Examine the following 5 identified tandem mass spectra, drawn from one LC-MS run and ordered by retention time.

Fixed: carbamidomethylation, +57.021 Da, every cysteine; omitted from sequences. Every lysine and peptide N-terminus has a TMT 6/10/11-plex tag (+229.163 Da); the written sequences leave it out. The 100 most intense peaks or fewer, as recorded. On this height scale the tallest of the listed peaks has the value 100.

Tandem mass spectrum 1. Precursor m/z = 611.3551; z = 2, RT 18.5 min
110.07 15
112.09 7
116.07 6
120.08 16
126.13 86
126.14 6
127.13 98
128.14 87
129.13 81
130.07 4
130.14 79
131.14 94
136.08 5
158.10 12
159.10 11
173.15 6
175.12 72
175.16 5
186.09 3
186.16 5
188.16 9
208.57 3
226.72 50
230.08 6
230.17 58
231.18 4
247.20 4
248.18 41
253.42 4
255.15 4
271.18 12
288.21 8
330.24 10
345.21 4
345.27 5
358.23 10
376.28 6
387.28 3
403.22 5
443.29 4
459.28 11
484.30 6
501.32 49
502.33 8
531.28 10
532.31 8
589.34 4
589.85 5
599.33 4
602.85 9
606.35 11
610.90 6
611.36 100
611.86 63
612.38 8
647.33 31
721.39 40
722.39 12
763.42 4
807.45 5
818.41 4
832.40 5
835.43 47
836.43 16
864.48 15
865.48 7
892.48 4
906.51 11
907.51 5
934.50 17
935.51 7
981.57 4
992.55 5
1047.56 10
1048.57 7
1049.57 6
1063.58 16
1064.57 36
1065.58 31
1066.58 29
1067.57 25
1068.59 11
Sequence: QTFDNVLR
Assignment confidence: 99%
Chemical formula: C51[13C]4H89N14[15N]O16; Calculated mass: 1220.6716 Da; Mass error: +19.6 ppm; Cleavages seen: 7 of 7; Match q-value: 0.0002; Measured neutral mass: 1220.696 Da
Annotated peaks:
175.12,y1
288.21,y2
387.28,y3
501.32,y4
763.42,y6
864.48,y7
358.23,b1
459.28,b2
606.35,b3
721.39,b4
835.43,b5
934.50,b6
158.10,y1-17
271.18,y2-17
484.30,y4-17
599.33,y5-17
589.34,b3-17
818.41,b5-17
330.24,a1
906.51,a6
602.85,prec-17(2+)
611.36,prec(2+)
230.08,int. DN
112.09,R-17 immonium
120.08,F immonium
230.17,cleaved tag
126.13,reporter ion
127.13,reporter ion
128.14,reporter ion
129.13,reporter ion
130.14,reporter ion
131.14,reporter ion
231.18,cleaved tag+i
502.33,y4+i
611.86,prec(2+)+i
722.39,b4+i
836.43,b5+i
865.48,y7+i
907.51,a6+i
935.51,b6+i
Looks chimeric with: SSQDINEWDQPMR (3+, m/z 612.30): y3 403.22, y4 531.28, b3 532.31, b4 647.33, y6 832.40

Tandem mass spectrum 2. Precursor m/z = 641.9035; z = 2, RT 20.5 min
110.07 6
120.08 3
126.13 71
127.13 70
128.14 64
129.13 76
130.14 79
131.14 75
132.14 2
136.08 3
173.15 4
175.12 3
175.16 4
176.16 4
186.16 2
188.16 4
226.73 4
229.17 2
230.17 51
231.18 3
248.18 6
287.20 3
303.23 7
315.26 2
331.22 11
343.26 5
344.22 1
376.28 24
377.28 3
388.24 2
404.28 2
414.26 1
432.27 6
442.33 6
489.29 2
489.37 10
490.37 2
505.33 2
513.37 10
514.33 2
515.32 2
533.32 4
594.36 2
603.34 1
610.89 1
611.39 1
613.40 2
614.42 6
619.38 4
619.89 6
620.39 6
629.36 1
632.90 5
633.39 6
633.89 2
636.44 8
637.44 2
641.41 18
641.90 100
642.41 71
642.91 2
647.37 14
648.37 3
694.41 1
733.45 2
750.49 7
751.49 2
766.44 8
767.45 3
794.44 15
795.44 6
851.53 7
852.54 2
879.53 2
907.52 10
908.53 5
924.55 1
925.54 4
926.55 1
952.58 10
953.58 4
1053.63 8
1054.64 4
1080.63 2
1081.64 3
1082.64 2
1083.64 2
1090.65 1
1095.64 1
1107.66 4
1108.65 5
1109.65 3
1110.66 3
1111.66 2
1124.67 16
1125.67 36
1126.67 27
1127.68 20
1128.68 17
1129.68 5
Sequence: TTTNFLK
Assignment confidence: 99%
Chemical formula: C53[13C]8H101N11[15N]2O16; Calculated mass: 1281.7698 Da; Mass error: +17.6 ppm; Cleavages seen: 6 of 6; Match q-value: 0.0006; Measured neutral mass: 1281.792 Da
Annotated peaks:
376.28,y1
489.37,y2
636.44,y3
750.49,y4
851.53,y5
952.58,y6
331.22,b1
432.27,b2
533.32,b3
647.37,b4
794.44,b5
907.52,b6
733.45,y4-17
414.26,b2-18
629.36,b4-18
303.23,a1
404.28,a2
505.33,a3
619.38,a4
766.44,a5
879.53,a6
632.90,prec-18(2+)
633.39,prec-17(2+)
641.90,prec(2+)
120.08,F immonium
230.17,cleaved tag
126.13,reporter ion
127.13,reporter ion
128.14,reporter ion
129.13,reporter ion
130.14,reporter ion
131.14,reporter ion
132.14,reporter ion+i
231.18,cleaved tag+i
377.28,y1+i
490.37,y2+i
633.89,prec-17(2+)+i
637.44,y3+i
642.41,prec(2+)+i
642.91,prec(2+)+2i
648.37,b4+i
751.49,y4+i
767.45,a5+i
795.44,b5+i
852.54,y5+i
908.53,b6+i
953.58,y6+i

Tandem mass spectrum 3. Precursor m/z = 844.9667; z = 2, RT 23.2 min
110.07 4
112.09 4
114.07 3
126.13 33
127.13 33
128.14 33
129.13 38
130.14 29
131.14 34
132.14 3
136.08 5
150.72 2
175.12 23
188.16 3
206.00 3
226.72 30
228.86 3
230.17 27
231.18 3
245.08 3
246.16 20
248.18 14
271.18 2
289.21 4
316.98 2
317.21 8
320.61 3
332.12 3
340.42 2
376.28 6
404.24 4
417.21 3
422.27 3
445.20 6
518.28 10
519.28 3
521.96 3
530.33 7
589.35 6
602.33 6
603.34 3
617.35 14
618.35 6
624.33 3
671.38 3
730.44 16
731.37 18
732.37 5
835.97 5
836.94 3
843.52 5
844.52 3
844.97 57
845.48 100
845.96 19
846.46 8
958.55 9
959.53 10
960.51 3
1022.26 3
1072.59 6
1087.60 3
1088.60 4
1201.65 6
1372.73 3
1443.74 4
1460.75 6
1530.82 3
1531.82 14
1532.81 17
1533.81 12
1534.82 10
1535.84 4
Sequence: SSNVLLDENLEAR
Assignment confidence: 99%
Chemical formula: C68[13C]4H122N19[15N]O26; Calculated mass: 1687.8944 Da; Mass error: +14.5 ppm; Cleavages seen: 10 of 12; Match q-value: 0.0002; Measured neutral mass: 1687.919 Da
Annotated peaks:
175.12,y1
246.16,y2
602.33,y5
731.37,y6
1372.73,y12
317.21,b1
404.24,b2
518.28,b3
617.35,b4
730.44,b5
958.55,b7
1087.60,b8
1201.65,b9
289.21,a1
589.35,a4
835.97,prec-18(2+)
844.97,prec(2+)
245.08,int. DE
112.09,R-17 immonium
230.17,cleaved tag
126.13,reporter ion
127.13,reporter ion
128.14,reporter ion
129.13,reporter ion
130.14,reporter ion
131.14,reporter ion
132.14,reporter ion+i
231.18,cleaved tag+i
519.28,b3+i
603.34,y5+i
618.35,b4+i
732.37,y6+i
845.48,prec(2+)+i
1088.60,b8+i

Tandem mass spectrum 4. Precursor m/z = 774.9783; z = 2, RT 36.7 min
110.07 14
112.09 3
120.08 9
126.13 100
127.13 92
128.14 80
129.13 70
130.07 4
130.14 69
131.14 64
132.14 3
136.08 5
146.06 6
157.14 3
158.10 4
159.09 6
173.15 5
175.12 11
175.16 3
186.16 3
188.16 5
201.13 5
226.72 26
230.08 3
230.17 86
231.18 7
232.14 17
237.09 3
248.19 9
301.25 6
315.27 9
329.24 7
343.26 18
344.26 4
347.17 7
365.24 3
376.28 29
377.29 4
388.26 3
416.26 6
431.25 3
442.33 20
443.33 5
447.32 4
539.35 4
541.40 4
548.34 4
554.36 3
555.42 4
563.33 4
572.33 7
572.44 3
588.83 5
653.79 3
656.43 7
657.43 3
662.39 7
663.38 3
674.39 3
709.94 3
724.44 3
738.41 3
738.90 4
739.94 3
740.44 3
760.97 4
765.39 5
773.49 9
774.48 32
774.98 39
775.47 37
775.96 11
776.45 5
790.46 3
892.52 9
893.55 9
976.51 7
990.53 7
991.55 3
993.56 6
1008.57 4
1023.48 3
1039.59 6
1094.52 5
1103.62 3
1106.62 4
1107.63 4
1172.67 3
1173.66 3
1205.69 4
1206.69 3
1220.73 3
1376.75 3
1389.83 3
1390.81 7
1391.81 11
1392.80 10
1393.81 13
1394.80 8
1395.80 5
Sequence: VLVDGFEIAK
Assignment confidence: 99%
Chemical formula: C67[13C]8H123N13[15N]2O19; Calculated mass: 1547.9329 Da; Mass error: +5.9 ppm; Cleavages seen: 6 of 9; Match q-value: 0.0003; Measured neutral mass: 1547.942 Da
Annotated peaks:
376.28,y1
447.32,y2
893.55,y6
1008.57,y7
1107.63,y8
1220.73,y9
329.24,b1
442.33,b2
541.40,b3
656.43,b4
991.55,y7-17
301.25,a1
774.98,prec(2+)
120.08,F immonium
230.17,cleaved tag
126.13,reporter ion
127.13,reporter ion
128.14,reporter ion
129.13,reporter ion
130.14,reporter ion
131.14,reporter ion
132.14,reporter ion+i
231.18,cleaved tag+i
377.29,y1+i
443.33,b2+i
657.43,b4+i
775.47,prec(2+)+i
775.96,prec(2+)+2i

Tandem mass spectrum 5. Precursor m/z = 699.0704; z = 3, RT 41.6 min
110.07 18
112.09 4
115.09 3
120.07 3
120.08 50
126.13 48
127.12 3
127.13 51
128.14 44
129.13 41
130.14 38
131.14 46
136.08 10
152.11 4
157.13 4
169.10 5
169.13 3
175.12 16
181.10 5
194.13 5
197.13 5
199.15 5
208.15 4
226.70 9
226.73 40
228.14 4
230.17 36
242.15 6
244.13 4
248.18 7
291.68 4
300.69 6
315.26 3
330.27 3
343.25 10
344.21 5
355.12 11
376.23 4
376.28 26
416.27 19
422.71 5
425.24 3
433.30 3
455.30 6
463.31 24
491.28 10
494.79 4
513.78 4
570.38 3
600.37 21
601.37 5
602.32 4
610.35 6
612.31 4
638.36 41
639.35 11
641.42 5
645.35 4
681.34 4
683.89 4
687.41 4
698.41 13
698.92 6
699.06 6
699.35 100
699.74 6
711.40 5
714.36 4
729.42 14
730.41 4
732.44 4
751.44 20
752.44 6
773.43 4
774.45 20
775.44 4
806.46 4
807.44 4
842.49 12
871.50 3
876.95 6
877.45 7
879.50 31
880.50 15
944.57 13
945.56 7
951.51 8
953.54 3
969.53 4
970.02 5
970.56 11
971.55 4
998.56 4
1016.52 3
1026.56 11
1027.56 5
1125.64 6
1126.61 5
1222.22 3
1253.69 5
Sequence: GFGFIQFVQLEHSK
Assignment confidence: 99%
Chemical formula: C94[13C]8H153N21[15N]2O24; Calculated mass: 2094.1668 Da; Mass error: +10.8 ppm; Cleavages seen: 11 of 13; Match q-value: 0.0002; Measured neutral mass: 2094.189 Da
Annotated peaks:
376.28,y1
463.31,y2
600.37,y3
300.69,y3(2+)
729.42,y4
842.49,y5
970.56,y6
491.28,b3
638.36,b4
751.44,b5
879.50,b6
1026.56,b7
1125.64,b8
1253.69,b9
291.68,y3-18(2+)
711.40,y4-18
953.54,y6-17
416.27,b2-18
610.35,a4
998.56,a7
699.06,prec(3+)
228.14,int. VQ
242.15,int. IQ
110.07,H immonium
120.08,F immonium
230.17,cleaved tag
126.13,reporter ion
127.13,reporter ion
128.14,reporter ion
129.13,reporter ion
130.14,reporter ion
131.14,reporter ion
601.37,y3+i
730.41,y4+i
752.44,b5+i
880.50,b6+i
971.55,y6+i
1027.56,b7+i

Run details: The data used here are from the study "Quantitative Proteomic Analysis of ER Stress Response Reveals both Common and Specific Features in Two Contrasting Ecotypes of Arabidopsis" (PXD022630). Taxonomy: Arabidopsis thaliana. Conditions of this sample: material: whole seedlings. Peptides were produced with trypsin as the protease. How were the spectra acquired? On Q Exactive, using HCD.